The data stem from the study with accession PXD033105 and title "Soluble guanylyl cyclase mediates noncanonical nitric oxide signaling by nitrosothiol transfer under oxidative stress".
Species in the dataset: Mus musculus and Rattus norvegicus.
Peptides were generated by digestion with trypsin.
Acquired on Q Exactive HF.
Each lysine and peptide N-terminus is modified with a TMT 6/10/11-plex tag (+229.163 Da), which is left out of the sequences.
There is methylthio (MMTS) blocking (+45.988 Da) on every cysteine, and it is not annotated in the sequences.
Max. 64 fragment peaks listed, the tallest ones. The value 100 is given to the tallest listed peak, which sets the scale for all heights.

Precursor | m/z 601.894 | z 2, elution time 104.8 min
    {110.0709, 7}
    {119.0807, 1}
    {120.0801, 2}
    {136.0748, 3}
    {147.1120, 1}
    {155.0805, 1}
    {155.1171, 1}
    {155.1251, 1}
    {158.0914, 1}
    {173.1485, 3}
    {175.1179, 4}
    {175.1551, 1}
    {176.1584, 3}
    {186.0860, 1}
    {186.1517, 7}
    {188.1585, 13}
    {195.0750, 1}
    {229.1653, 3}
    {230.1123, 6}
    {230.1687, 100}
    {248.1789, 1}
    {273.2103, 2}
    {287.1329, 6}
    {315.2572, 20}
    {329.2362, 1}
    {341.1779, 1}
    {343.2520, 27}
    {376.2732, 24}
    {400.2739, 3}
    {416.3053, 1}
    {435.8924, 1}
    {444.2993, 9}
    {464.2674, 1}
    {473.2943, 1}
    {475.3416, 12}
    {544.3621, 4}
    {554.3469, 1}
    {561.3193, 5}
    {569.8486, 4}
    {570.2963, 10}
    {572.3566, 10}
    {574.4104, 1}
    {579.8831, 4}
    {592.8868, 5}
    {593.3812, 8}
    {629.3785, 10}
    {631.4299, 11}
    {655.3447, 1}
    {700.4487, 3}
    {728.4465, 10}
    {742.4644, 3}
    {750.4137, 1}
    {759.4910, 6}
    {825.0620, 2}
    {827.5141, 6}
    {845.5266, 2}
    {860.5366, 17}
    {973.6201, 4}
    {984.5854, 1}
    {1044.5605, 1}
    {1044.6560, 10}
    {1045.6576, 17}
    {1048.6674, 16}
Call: LTQGVVK
Confidence in the match: 99%
Not ruled out: none
Formula: C49[13C]8H101N11[15N]2O14
Monoisotopic mass: 1201.7800 Da
Explained intensity: 68%
Bonds covered: 6 of 6
Neutral mass: 1201.773 Da
Marked peaks:
* 158.0914 = int QG-CO
* 186.0860 = int QG
* 230.1123 = int TQ
* 230.1687 = intact tag
* 287.1329 = int TQG
* 315.2572 = a1
* 343.2520 = b1
* 376.2732 = y1
* 416.3053 = a2
* 444.2993 = b2
* 475.3416 = y2
* 544.3621 = a3
* 554.3469 = b3-H2O
* 572.3566 = b3
* 574.4104 = y3
* 592.8868 = parent-H2O 2+
* 593.3812 = parent-NH3 2+
* 629.3785 = b4
* 631.4299 = y4
* 700.4487 = a5
* 728.4465 = b5
* 742.4644 = y5-NH3
* 759.4910 = y5
* 827.5141 = b6
* 860.5366 = y6